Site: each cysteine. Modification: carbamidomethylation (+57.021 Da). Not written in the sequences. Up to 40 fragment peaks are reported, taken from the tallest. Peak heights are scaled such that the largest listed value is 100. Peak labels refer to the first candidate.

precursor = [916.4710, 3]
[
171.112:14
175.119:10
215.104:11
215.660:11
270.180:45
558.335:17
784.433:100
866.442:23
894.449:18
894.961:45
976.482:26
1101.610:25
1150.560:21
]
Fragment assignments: 558.335 is y5 | 784.433 is y7 +PE | 1101.610 is y10 +FGL | 894.449 is y17 2+ | 270.180 is b3 +VGI | 171.112 is internal GI
Interpretation: VGILDADIYGPSQGIM(ox)FGLPEGTRPK
P(correct): 0.60
Neutral mass: 2746.391 Da

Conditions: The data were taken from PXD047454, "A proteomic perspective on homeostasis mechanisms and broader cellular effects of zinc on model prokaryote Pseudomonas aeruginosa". Source organism: Pseudomonas aeruginosa PAO1. The peptides come from proteins digested with trypsin. The instrument in this experiment was Q Exactive.